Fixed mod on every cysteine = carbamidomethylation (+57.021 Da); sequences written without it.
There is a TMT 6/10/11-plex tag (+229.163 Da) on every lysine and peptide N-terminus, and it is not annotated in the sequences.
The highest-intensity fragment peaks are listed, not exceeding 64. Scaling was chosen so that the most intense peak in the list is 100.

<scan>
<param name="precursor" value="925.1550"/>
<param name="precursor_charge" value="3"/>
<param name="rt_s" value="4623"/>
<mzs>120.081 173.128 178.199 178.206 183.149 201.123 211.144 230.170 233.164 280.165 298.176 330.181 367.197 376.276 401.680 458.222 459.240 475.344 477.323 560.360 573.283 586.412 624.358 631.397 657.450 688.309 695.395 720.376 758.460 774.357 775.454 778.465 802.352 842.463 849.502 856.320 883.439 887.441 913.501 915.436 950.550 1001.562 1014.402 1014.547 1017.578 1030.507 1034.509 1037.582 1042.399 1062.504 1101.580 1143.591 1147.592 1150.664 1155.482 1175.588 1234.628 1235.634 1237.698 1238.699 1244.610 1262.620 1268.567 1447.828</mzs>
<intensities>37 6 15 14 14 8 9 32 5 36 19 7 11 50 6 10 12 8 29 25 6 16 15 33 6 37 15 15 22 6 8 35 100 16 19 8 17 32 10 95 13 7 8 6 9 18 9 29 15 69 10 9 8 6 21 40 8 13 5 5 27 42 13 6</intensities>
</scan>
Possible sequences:
- NDNDNIFLSPLSISTAFAM[Oxidation]TK: 0.99
Molecular formula: C117[13C]8H199N27[15N]2O39S; Monoisotopic mass: 2772.4410 Da; Precursor mass error: +0.8 ppm; Explained intensity: 78%; Bonds covered: 16 of 20; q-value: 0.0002; Source protein: Antithrombin-III (Serpinc1, P32261); Location: 104-124; Protein's organism: Mus musculus
Interpreted peaks: 120.081 [imm(F)] | 173.128 [internal LS-28] | 183.149 [internal PL-28] | 201.123 [internal LS] | 211.144 [internal PL] | 230.170 [whole tag] | 280.165 [internal LSP-18] | 298.176 [internal LSP] | 376.276 [y1] | 459.240 [b2] | 477.323 [y2] | 560.360 [y3-64] | 573.283 [b3] | 624.358 [y3] | 631.397 [y4-64] | 688.309 [b4] | 695.395 [y4] | 774.357 [a5] | 778.465 [y5-64] | 802.352 [b5] | 842.463 [y5] | 849.502 [y6-64] | 887.441 [a6] | 913.501 [y6] | 915.436 [b6] | 950.550 [y7-64] | 1014.547 [y7] | 1034.509 [a7] | 1037.582 [y8-64] | 1062.504 [b7] | 1101.580 [y8] | 1147.592 [a8] | 1150.664 [y9-64] | 1175.588 [b8] | 1234.628 [a9] | 1237.698 [y10-64] | 1238.699 [y10-64 iso1] | 1244.610 [b9-18] | 1262.620 [b9] | 1447.828 [y12-64]

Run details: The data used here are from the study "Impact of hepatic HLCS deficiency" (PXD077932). The sample is from Mus musculus. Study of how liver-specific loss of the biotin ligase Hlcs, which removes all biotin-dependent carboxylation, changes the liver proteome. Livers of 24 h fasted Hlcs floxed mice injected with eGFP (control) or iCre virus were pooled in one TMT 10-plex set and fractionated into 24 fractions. The protease used was trypsin. For these measurements the instrument was Orbitrap Fusion Lumos and fragmentation was done by HCD.